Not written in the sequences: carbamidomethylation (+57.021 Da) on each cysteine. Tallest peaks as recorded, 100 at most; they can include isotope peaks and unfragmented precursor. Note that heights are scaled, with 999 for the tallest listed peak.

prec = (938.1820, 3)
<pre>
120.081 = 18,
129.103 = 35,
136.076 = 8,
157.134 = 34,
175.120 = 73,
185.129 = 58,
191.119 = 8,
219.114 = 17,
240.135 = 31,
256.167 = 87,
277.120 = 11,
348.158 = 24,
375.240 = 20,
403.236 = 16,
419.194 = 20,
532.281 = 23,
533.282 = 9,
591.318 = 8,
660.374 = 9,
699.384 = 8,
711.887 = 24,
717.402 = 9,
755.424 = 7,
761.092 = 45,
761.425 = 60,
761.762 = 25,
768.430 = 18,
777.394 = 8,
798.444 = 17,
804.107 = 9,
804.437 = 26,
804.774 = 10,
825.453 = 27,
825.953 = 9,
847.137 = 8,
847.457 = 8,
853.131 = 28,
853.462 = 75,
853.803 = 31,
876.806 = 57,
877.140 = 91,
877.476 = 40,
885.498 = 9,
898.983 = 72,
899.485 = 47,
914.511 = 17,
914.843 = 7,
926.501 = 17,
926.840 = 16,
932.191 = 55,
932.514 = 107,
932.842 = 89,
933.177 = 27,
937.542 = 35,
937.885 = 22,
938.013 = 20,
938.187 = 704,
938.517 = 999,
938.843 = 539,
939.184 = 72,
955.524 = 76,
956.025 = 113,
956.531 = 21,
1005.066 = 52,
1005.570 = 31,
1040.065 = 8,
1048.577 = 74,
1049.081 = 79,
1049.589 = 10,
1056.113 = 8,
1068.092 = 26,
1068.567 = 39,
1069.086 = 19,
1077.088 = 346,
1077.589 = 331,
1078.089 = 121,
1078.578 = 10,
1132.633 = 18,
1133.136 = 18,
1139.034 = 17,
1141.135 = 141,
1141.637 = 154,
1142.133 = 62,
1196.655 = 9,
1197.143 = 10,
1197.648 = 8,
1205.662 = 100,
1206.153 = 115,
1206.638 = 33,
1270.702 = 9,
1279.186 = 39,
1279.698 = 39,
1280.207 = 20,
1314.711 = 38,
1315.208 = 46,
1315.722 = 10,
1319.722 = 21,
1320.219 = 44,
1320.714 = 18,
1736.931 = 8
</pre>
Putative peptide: ALAFEKGSVLFNIGALHTQIGARQDR, 99%
Chemical formula: C125H202N38O36
Precursor mass error: +3.5 ppm
Observed mass: 2811.524 Da
Fragment matches: 120.08 Imm-F | 157.13 a2 | 175.12 y1 | 185.13 b2 | 191.12 AF-CO internal | 219.11 AF internal | 256.17 b3 | 277.12 FE internal | 348.16 AFE internal | 375.24 a4 | 403.24 b4 | 532.28 b5 | 533.28 b5 iso1 | 591.32 y10 2+ | 660.37 b6 | 699.38 b7-H2O | 711.89 y13 2+ | 717.40 b7 | 768.43 y14 2+ | 804.44 b8 | 825.45 y15 2+ | 825.95 y15 2+ iso1 | 853.13 y23 3+ | 853.46 y23 3+ iso1 | 853.80 y23 3+ iso2 | 876.81 y24 3+ | 877.14 y24 3+ iso1 | 877.48 y24 3+ iso2 | 885.50 b9-H2O | 898.98 y16 2+ | 899.49 y16 2+ iso1 | 926.50 b18-H2O 2+ | 932.19 precursor-H2O 3+ | 932.51 precursor-NH3 3+ | 932.84 precursor-NH3 3+ iso1 | 933.18 precursor-NH3 3+ iso2 | 938.19 precursor 3+ | 938.52 precursor 3+ iso1 | 955.52 y17 2+ | 956.03 y17 2+ iso1 | 956.53 y17 2+ iso2 | 1005.07 y18 2+ | 1005.57 y18 2+ iso1 | 1040.07 y19-NH3 2+ | 1048.58 y19 2+ | 1049.08 y19 2+ iso1 | 1049.59 y19 2+ iso2 | 1068.09 y20-H2O 2+ | 1068.57 y20-NH3 2+ | 1077.09 y20 2+ | 1077.59 y20 2+ iso1 | 1078.09 y20 2+ iso2 | 1132.63 y21-NH3 2+ | 1133.14 y21-NH3 2+ iso1 | 1141.14 y21 2+ | 1141.64 y21 2+ iso1 | 1142.13 y21 2+ iso2 | 1196.66 y22-H2O 2+ | 1205.66 y22 2+ | 1279.19 y23 2+ | 1279.70 y23 2+ iso1 | 1280.21 y23 2+ iso2 | 1314.71 y24 2+ | 1315.21 y24 2+ iso1 | 1319.72 b25 2+ | 1320.22 b25 2+ iso1 | 1320.71 b25 2+ iso2

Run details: The sample material stems from Homo sapiens. The enzyme used for digestion was trypsin. The technique used to fragment the peptides was HCD.